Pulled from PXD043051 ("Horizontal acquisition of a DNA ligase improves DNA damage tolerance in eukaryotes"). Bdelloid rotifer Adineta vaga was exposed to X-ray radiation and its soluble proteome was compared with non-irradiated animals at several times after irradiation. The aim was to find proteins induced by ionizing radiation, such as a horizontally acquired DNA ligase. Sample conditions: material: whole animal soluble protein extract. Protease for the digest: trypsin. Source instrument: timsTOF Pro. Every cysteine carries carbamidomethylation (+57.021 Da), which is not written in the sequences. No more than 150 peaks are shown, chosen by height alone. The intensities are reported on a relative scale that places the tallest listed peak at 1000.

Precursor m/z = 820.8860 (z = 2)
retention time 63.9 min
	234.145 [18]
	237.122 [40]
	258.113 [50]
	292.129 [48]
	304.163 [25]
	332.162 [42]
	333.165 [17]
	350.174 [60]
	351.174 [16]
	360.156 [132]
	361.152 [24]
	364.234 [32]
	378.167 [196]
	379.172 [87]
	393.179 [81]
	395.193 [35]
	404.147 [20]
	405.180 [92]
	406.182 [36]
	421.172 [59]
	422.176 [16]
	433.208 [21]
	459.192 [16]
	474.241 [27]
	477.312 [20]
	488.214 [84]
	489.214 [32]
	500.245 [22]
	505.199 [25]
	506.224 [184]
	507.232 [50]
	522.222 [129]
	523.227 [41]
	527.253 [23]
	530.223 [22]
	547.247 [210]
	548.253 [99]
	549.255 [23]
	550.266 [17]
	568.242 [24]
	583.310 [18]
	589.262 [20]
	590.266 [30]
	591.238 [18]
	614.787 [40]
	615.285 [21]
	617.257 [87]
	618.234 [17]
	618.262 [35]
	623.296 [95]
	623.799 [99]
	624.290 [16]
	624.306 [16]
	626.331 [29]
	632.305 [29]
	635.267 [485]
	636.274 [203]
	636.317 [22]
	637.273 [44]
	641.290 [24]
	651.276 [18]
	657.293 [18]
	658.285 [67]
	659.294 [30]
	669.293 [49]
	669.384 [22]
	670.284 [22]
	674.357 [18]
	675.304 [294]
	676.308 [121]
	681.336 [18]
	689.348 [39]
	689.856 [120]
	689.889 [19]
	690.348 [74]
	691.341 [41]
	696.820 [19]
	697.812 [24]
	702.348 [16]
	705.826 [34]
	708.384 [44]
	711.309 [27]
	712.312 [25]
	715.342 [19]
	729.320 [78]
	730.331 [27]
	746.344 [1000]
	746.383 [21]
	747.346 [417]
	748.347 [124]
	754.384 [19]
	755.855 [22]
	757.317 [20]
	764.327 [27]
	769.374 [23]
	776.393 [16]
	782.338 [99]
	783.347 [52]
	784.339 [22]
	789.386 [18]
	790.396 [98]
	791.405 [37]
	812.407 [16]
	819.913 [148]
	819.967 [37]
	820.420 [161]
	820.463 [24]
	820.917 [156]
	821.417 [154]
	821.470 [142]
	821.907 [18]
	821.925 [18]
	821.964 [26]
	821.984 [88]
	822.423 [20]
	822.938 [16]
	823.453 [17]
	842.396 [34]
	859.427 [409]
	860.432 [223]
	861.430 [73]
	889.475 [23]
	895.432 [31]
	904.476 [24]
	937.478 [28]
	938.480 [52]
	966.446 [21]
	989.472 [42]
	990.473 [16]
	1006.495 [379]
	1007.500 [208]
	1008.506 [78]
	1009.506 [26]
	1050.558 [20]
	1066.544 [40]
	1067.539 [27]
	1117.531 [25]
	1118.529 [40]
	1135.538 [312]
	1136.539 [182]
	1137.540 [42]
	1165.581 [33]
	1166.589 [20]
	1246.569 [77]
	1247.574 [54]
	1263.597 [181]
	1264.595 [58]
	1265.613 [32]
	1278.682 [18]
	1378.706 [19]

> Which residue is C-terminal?
R, that is, arginine.

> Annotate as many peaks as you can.
292.129 int(YQ), 304.163 y2+, 350.174 a3+, 351.174 a3+ isotope, 360.156 b3-H2O+, 378.167 b3+, 379.172 b3+ isotope, 393.179 int(TYQ), 405.180 int(QEF), 406.182 int(QEF) isotope, 421.172 int(YQE), 422.176 int(YQE) isotope, 433.208 y3+, 488.214 b4-H2O+, 489.214 b4-H2O+ isotope, 506.224 b4+, 507.232 b4+ isotope, 522.222 int(TYQE), 523.227 int(TYQE) isotope, 530.223 y4-NH3+, 547.247 y4+, 548.253 y4+ isotope, 549.255 y4+ 2nd isotope, 568.242 int(YQEF), 617.257 b5-H2O+, 618.234 b5-NH3+, 618.262 b5-H2O+ isotope, 623.296 y10-H2O++, 623.799 y10-H2O++ isotope, 624.306 y10-H2O++ 2nd isotope, 632.305 y10++, 635.267 b5+, 636.274 b5+ isotope, 637.273 b5+ 2nd isotope, 657.293 y5-H2O+, 658.285 y5-NH3+, 675.304 y5+, 676.308 y5+ isotope, 729.320 y6-NH3+, 746.344 y6+, 747.346 y6+ isotope, 748.347 y6+ 2nd isotope, 764.327 b6-H2O+, 782.338 b6+, 783.347 b6+ isotope, 842.396 y7-NH3+, 859.427 y7+, 860.432 y7+ isotope, 861.430 y7+ 2nd isotope, 989.472 y8-NH3+, 990.473 y8-NH3+ isotope, 1006.495 y8+, 1007.500 y8+ isotope, 1008.506 y8+ 2nd isotope, 1009.506 y8+ 3rd isotope, 1117.531 y9-H2O+, 1135.538 y9+, 1136.539 y9+ isotope, 1137.540 y9+ 2nd isotope, 1246.569 y10-NH3+, 1247.574 y10-NH3+ isotope, 1263.597 y10+, 1264.595 y10+ isotope

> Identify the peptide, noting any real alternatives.
1) (ac)-ATYQEFIAQNEER	99%

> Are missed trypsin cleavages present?
There are none.

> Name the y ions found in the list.
y2, y3, y4, y5, y6, y7, y8, y9 and y10.

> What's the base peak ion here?
You are looking at y6+ at m/z 746.344, which corresponds to the last 6 residues (AQNEER), charge 1+.

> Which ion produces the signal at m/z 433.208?
m/z 433.208 = y3+; the last 3 residues (EER), charge 1+.